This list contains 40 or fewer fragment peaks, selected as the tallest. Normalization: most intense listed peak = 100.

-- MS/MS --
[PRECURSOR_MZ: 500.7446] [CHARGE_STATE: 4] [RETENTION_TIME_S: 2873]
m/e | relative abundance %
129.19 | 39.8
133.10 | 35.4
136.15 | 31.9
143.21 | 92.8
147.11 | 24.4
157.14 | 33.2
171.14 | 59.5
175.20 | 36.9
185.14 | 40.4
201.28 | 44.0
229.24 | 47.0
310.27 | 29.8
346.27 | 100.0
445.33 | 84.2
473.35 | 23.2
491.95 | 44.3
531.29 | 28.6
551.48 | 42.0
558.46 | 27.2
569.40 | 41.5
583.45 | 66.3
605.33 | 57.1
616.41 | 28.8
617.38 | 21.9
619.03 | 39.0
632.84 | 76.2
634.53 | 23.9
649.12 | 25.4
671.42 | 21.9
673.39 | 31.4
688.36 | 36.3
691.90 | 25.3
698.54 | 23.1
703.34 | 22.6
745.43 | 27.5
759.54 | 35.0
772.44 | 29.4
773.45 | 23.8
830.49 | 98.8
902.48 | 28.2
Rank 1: VPDGATRPHLGYMC[Carbamidomethyl]VGNR [0.90]
Formula: C84H134N28O25S2
Monoisotopic mass: 1998.9516 Da
Intensity explained: 33%
Taxon: Salmonella phage
Precursor neutral mass: 1998.949 Da
Fragment assignments: 136.15 = immonium Y; 157.14 = y1-18; 175.20 = y1; 346.27 = y3; 445.33 = y4; 551.48 = b11^2; 605.33 = y5; 632.84 = b12^2; 634.53 = y17^3; 698.54 = b13^2; 902.48 = y16^2

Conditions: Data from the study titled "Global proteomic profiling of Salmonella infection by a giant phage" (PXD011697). The origin of the sample is Salmonella phage SPN3US. The sample: material: cells; medium: M9CA medium with glucose. Proteolytic enzyme: trypsin. Recorded on Orbitrap Fusion Lumos. The fragment scans are low resolution (about ±0.5 m/z).